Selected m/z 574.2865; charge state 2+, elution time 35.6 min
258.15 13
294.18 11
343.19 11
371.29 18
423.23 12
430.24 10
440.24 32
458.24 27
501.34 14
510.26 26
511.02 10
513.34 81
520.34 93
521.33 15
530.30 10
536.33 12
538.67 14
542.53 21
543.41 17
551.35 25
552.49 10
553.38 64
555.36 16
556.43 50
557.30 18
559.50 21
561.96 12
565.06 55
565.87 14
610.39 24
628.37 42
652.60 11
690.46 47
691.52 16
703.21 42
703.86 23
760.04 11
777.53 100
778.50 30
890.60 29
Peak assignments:
y2+ 294.18
y3+ 423.23
y4+ 520.34
y6+ 690.46
y7+ 777.53
y8+ 890.60
b3+ 258.15
b4+ 371.29
b5+ 458.24
b7+ 628.37
b5-H2O+ 440.24
b6-H2O+ 553.38
b7-H2O+ 610.39
a4+ 343.19
precursor-H2O++ 565.06
y4+ isotope 521.33
y6+ isotope 691.52
y7+ isotope 778.50
Top candidate: GAEISLGPEM(ox)K
ID confidence: 99%
Close rivals: nothing close
Modified residues: oxidation on M10
Monoisotopic mass: 1146.5591 Da
Error: -0.5 ppm
Share of listed intensity explained: 58%
Order not shown by the fragments: G1-E3, L6-G7, M10-K11

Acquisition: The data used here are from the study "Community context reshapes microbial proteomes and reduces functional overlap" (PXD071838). Pellets sonicated, supernatant proteins enriched with StrataClean beads; SDS-PAGE lanes cut and in-gel digested (pairwise pellets: S-Trap plus basic pH RP fractionation). C18 nanoLC 100 min gradient, CID on LTQ Orbitrap, Orbitrap Velos Pro or Orbitrap Elite. Cleavage enzyme: trypsin. Fragmentation by CID. Low-resolution MS/MS; allow 0.5 m/z on fragment masses.